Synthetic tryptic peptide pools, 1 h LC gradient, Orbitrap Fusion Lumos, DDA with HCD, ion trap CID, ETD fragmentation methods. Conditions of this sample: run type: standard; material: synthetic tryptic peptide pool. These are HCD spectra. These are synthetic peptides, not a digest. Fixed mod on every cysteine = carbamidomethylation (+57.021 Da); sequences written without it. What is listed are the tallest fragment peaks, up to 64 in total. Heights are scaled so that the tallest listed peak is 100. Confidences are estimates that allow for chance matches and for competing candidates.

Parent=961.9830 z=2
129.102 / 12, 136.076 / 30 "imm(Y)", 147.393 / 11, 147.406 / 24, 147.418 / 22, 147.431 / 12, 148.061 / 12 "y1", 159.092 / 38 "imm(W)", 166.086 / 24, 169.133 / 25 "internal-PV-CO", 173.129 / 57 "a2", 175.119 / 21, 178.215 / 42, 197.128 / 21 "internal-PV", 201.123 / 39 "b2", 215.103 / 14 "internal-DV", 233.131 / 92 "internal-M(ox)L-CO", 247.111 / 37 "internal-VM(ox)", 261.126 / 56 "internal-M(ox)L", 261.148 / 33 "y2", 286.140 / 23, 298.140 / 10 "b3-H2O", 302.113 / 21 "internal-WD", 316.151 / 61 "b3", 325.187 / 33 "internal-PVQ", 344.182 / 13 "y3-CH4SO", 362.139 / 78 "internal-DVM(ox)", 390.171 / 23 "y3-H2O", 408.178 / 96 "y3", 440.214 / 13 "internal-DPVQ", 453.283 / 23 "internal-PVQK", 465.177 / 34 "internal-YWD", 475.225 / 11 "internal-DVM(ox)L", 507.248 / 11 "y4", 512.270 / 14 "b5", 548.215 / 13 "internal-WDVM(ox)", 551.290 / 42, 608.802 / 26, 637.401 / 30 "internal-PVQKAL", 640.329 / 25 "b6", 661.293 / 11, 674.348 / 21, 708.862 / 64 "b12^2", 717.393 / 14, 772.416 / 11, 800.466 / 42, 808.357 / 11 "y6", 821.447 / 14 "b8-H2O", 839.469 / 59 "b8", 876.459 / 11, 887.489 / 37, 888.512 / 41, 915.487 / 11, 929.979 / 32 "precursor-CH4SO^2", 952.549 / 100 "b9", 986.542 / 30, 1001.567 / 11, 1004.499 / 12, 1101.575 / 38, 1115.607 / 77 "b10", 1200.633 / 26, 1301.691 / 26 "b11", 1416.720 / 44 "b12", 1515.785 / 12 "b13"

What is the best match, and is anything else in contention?
SLDPVQKALYWDVM(ox)LE (0.99)